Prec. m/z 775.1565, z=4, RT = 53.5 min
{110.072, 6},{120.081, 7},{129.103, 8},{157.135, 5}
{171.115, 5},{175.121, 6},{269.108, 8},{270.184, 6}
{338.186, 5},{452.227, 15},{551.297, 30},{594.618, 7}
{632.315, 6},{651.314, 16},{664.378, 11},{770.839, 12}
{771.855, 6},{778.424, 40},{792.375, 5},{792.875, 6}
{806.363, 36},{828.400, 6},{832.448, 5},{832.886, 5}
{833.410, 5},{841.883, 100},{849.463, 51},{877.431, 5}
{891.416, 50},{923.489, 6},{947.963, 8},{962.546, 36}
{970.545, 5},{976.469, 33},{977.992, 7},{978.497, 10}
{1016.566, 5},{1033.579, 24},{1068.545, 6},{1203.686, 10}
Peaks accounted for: 175.121 is y1, 338.186 is y2, 452.227 is y3, 551.297 is y4, 664.378 is y5, 778.424 is y6, 849.463 is y7, 962.546 is y8, 1033.579 is y9, 1203.686 is y11, 269.108 is b2, 770.839 is b13++, 806.363 is b14++, 841.883 is b15++, 891.416 is b16++, 594.618 is b16+++, 947.963 is b17++, 632.315 is b17+++, 976.469 is b18++, 651.314 is b18+++, 1068.545 is b20++, 832.448 is y7-NH3, 1016.566 is y9-NH3, 832.886 is b15-H2O++, 171.115 is internal AV, 270.184 is internal VLG, 110.072 is Imm-H
Best candidate: MHYDLLVHVDSDDAAVLGLALANIVNYR (99%)
Mods: none; Formula: C138H217N37O42S; Mass error: +8.6 ppm; Explained intensity: 87%; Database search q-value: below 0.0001; Protein: Uncharacterized protein (DVU_0595, Q72EI3); Species: Nitratidesulfovibrio vulgaris; Observed mass: 3096.597 Da

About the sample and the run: The study covers Nitratidesulfovibrio vulgaris str. Hildenborough and Methanococcus maripaludis S2. Sample details: material: whole cells; medium: CCMA medium, anaerobic, 37 °C; time: stationary phase. Proteolysis was carried out with trypsin. Recorded with HCD fragmentation (instrument: Orbitrap Exploris 480).